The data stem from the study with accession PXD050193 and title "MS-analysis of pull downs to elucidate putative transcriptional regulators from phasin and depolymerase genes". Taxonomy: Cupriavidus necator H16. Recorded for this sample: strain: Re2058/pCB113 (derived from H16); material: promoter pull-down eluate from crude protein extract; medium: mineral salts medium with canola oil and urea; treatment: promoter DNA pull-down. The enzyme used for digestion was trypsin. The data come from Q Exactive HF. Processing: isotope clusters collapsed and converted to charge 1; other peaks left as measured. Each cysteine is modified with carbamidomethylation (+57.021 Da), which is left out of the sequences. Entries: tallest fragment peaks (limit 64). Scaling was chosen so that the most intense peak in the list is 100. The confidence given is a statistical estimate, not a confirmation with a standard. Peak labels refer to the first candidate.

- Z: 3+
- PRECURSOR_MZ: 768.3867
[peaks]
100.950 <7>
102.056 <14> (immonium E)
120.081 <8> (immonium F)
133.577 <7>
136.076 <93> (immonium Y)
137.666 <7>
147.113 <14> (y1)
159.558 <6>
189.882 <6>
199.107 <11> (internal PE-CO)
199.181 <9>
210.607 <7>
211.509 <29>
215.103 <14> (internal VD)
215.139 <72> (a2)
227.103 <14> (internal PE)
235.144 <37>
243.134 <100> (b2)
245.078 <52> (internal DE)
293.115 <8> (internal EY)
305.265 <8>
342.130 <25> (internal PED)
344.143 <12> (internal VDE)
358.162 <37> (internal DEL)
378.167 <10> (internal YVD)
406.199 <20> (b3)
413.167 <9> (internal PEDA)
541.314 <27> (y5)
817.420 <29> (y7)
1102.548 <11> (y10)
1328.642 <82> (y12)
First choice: LEYVDELLPEDAVFESHGIK (0.90)
Molecular formula: C105H159N23O35 | Monoisotopic mass: 2302.1369 Da | Precursor mass error: +0.6 ppm | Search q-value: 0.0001 | Protein match: Iron-binding protein IscA (iscA, Q0KCH0)